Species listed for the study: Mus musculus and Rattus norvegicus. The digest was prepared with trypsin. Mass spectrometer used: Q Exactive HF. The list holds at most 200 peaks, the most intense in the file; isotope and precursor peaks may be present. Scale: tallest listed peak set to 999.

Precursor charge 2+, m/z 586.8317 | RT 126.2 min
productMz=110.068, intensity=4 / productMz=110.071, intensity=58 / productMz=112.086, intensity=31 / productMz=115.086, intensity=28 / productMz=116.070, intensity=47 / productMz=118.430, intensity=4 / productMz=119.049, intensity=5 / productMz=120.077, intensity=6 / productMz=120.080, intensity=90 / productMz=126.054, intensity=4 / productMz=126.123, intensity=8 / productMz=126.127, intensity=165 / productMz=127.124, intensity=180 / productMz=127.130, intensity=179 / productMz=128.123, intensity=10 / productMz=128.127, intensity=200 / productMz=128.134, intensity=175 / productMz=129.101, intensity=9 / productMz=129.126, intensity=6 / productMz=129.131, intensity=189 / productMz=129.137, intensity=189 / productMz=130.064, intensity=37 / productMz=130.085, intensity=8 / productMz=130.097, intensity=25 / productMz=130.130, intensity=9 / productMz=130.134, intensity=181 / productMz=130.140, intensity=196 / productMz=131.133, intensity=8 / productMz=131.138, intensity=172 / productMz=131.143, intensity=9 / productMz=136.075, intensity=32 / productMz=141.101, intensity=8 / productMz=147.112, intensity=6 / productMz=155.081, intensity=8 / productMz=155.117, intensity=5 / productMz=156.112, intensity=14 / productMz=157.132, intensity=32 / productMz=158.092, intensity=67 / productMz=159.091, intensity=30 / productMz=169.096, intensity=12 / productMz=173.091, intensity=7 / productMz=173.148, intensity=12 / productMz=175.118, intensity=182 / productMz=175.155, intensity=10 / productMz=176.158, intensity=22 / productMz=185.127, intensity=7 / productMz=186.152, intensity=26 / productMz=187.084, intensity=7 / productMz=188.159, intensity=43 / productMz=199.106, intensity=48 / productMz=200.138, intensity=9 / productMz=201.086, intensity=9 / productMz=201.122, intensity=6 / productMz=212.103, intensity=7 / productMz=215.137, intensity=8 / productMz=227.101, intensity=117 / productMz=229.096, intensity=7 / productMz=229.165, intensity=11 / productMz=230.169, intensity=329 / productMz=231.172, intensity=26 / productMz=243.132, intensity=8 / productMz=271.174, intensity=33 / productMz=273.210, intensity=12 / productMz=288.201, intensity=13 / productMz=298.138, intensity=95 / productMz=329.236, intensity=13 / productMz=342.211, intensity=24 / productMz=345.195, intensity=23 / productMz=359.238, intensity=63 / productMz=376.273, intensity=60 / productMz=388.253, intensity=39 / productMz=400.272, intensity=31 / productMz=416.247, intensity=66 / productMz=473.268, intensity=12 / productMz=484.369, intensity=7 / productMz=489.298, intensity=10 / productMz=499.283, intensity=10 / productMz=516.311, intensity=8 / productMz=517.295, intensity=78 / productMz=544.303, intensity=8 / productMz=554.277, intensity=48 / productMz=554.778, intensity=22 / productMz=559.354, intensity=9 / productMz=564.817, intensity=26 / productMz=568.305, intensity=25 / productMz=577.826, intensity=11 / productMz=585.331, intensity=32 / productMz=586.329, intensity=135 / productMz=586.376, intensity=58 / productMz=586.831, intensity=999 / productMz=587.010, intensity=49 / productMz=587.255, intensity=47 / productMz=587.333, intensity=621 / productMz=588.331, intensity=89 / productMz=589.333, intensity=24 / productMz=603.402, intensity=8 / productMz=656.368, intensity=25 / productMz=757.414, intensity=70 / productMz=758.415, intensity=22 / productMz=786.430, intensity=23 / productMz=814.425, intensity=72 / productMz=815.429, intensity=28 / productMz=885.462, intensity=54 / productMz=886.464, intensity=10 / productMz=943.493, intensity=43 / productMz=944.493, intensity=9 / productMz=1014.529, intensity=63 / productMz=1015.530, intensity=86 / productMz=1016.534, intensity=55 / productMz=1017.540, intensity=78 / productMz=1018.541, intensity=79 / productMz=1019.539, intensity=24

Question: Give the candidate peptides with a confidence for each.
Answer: [+229.1629]-WTAPEALR, high, 98%

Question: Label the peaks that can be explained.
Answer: 112.086 imm. R-NH3; 126.123 tag reporter; 126.127 tag reporter; 127.124 tag reporter; 127.130 tag reporter; 128.123 tag reporter; 128.127 tag reporter; 128.134 tag reporter; 129.126 tag reporter; 129.131 tag reporter; 129.137 tag reporter; 130.130 tag reporter; 130.134 tag reporter; 130.140 tag reporter; 131.133 tag reporter; 131.138 tag reporter; 131.143 tag reporter; 158.092 y1-NH3+; 159.091 imm. W; 175.118 y1+; 230.169 cleaved tag; 231.172 cleaved tag 13C; 271.174 y2-NH3+; 288.201 y2+; 298.138 int(APE); 342.211 y3-NH3+; 359.238 y3+; 388.253 a1+; 416.247 b1+; 489.298 a2+; 499.283 b2-H2O+; 517.295 b2+; 568.305 y5-NH3+; 577.826 precursor-H2O++; 586.831 precursor++; 587.333 precursor++ 13C; 656.368 y6+; 757.414 y7+; 758.415 y7+ 13C; 786.430 a5+; 814.425 b5+; 815.429 b5+ 13C; 885.462 b6+; 886.464 b6+ 13C

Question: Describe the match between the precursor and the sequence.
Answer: Referenced to the computed m/z of 586.8349, the error is -5.5 ppm.

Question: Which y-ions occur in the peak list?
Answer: y1, y2, y3, y6 and y7.

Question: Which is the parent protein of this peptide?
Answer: Tyrosine-protein kinase CSK (Csk, P41241, Mus musculus), residues 352 to 359; it is shared, with other genes numbering 3.

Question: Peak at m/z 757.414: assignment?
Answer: You are looking at y7+ at m/z 757.414, which corresponds to the last 7 residues (TAPEALR), charge 1+.